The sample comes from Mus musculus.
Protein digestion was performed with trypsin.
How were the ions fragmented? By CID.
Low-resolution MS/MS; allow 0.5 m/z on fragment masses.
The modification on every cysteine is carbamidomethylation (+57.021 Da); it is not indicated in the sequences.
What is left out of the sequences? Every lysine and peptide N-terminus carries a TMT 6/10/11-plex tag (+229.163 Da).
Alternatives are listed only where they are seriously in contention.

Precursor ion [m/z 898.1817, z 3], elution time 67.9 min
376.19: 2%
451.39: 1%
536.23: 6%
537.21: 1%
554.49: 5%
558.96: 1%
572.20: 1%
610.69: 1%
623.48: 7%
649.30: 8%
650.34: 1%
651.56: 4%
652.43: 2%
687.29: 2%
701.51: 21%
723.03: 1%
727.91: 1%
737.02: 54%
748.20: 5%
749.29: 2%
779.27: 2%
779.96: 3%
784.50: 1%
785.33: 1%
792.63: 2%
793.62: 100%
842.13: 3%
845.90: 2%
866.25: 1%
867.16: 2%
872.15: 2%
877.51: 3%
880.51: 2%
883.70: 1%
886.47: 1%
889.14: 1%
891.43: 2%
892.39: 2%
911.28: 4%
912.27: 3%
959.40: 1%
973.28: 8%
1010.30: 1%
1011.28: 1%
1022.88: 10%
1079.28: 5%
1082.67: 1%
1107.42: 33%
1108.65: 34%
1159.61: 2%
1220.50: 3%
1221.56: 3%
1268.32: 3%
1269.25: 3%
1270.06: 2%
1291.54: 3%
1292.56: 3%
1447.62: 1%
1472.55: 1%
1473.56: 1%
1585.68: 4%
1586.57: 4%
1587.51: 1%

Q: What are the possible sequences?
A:
1) GKQESQEGVALPVYVICK (0.99)

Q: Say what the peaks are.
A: {"536.23": "y_2", "649.30": "y_3", "748.20": "y_4", "911.28": "y_5", "1107.42": "y_7", "1220.50": "y_8", "1291.54": "y_9", "1447.62": "y_11", "651.56": "b_8^2+", "701.51": "b_9^2+", "737.02": "b_10^2+", "1585.68": "b_11", "793.62": "b_11^2+", "1022.88": "b_15^2+", "779.96": "y_12-18^2+", "537.21": "y_2 13C", "650.34": "y_3 13C", "749.29": "y_4 13C", "1221.56": "y_8 13C", "1586.57": "b_11 13C"}

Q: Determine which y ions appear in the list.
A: y2, y3, y4, y5, y7, y8, y9 and y11.

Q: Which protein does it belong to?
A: Adenylyltransferase and sulfurtransferase MOCS3 (Mocs3, A2BDX3), residues 396 to 413.

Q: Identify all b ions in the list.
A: b8, b9, b10, b11 and b15.

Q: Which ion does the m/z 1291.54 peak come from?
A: It is y_9 at m/z 1291.54: the last 9 residues (ALPVYVICK), charge 1+.